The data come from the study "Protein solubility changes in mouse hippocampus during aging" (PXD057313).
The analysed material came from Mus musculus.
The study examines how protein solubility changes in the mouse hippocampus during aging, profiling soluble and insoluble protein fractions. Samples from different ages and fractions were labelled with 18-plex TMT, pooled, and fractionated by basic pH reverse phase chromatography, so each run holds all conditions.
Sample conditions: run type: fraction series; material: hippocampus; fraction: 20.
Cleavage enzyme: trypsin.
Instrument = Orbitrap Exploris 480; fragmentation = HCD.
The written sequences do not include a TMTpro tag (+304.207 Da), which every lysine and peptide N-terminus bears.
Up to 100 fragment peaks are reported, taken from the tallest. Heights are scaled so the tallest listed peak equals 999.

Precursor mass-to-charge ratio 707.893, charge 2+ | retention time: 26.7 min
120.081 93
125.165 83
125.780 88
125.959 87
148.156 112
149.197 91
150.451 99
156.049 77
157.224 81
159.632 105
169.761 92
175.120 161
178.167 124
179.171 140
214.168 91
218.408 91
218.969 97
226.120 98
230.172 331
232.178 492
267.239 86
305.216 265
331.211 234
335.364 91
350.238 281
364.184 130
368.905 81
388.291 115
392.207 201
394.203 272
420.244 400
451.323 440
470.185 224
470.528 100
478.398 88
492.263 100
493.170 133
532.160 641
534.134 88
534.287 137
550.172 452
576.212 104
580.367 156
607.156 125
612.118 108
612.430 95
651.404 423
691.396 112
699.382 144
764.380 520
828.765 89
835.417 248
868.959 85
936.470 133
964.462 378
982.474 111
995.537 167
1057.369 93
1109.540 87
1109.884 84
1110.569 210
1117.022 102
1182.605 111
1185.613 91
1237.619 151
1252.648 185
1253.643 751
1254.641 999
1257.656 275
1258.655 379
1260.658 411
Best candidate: DNTEAEK 95%
Mods: only the fixed ones | Calculated monoisotopic mass: 1413.7597 Da | Intensity explained: 24% | Protein match: SAP30-binding protein (Sap30bp, Q02614) | Observed mass: 1413.771 Da
Assigned peaks:
305.216,intact tag
420.244,b1
451.323,y1
534.287,b2
580.367,y2
651.404,y3
699.382,parent-NH3²⁺
764.380,b4
835.417,b5
936.470,a6
964.462,b6
995.537,y6